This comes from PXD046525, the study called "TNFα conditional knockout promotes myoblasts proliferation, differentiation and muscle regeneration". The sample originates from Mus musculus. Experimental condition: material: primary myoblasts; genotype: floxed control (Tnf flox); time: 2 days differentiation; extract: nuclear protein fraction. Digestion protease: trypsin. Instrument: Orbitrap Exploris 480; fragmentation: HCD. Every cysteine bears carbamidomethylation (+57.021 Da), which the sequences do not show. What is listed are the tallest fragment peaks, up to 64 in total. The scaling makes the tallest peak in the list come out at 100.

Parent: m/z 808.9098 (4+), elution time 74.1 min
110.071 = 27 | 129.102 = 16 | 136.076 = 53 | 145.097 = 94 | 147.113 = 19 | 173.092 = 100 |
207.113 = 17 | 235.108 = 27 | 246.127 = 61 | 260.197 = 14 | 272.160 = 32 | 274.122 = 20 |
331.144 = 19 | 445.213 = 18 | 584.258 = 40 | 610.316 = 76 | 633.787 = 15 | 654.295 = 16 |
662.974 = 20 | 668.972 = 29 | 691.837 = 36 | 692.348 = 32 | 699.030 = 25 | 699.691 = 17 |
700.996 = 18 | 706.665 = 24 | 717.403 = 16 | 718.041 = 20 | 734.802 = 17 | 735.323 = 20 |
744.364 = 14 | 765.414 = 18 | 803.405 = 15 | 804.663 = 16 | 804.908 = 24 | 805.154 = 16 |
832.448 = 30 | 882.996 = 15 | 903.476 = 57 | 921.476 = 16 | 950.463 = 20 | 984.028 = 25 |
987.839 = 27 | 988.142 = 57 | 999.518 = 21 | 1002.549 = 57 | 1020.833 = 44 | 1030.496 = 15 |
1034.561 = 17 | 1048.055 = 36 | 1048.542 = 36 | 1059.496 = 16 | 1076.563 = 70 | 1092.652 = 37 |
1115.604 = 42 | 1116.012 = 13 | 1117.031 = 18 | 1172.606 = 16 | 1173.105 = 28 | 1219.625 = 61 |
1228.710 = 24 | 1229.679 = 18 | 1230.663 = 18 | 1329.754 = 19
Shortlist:
#1 TAVIDHHN[Deamidated]YDVSDLGQHTLIVADTENLLK (confidence 90%)
Mods: deamidation on N8
Chemical formula: C141H222N38O49
Backbone bonds with an ion: 14 of 28
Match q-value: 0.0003
Source protein: Dolichyl-diphosphooligosaccharide--protein glycosyltransferase 48 kDa subunit (Ddost, O54734)
Position in protein: 139-167
Observed mass: 3231.610 Da
Residues the ladder does not order: T1-A2, I4-N8, Y9-D10, S12-D13, L14-H17, D23-L27
Fragment assignments:
110.071 → immonium H
129.102 → y1-H2O+
136.076 → immonium Y
145.097 → a2+
147.113 → y1+
173.092 → b2+
260.197 → y2+
272.160 → b3+
445.213 → b8++
584.258 → b10++
633.787 → b11++
668.972 → b18+++
706.665 → b19+++
744.364 → b20+++
804.663 → parent-NH3++++
804.908 → parent-NH3++++ isotope
805.154 → parent-NH3++++ 2nd isotope
832.448 → y7+
882.996 → y16++
903.476 → y8+
984.028 → y18++
1002.549 → y9+
1020.833 → y27+++
1059.496 → b19++
1172.606 → y21++
1173.105 → y21++ isotope
1228.710 → y11+
1329.754 → y12+